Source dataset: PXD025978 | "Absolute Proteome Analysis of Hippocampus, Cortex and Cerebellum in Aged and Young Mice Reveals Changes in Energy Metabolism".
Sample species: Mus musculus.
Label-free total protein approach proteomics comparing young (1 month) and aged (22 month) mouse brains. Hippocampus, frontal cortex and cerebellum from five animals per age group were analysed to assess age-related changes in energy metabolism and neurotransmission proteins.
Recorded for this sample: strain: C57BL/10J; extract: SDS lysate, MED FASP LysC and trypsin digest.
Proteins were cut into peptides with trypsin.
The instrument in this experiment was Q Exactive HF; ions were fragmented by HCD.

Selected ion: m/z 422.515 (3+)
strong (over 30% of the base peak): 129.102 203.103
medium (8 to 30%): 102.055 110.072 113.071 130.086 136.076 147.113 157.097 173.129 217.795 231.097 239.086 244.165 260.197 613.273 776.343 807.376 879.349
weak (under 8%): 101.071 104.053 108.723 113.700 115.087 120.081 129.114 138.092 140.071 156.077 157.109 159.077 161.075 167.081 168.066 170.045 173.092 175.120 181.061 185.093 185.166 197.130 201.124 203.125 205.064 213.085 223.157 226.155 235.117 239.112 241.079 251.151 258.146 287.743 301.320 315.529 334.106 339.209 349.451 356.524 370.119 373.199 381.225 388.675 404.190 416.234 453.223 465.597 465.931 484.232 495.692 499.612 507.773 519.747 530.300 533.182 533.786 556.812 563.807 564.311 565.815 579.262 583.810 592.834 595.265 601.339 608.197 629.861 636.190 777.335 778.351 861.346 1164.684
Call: GVTECYECHPK (0.99)
Modified residues: none
Elemental formula: C53H80N14O18S2
Matched intensity: 61%
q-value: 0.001
Protein: SUMO-activating enzyme subunit 2 (Uba2, Q9Z1F9)
Protein positions: 154-164
Organism: Mus musculus
Observed mass: 1264.523 Da
Explained peaks: 147.113 is y1, 244.165 is y2, 381.225 is y3, 484.232 is y4, 613.273 is y5, 776.343 is y6, 388.675 is y6++, 879.349 is y7, 157.097 is b2, 258.146 is b3, 130.086 is y1-NH3, 226.155 is y2-H2O, 595.265 is y5-H2O, 861.346 is y7-H2O, 495.692 is y8-H2O++, 129.102 is a2, 173.129 is int VT-CO, 201.124 is int VT, 203.103 is int TE-CO, 213.085 is int TE-H2O, 231.097 is int TE, 235.117 is int HP, 334.106 is int TEC, 370.119 is int ECH, 533.182 is int YECH, 102.055 is Imm-E, 110.072 is Imm-H, 136.076 is Imm-Y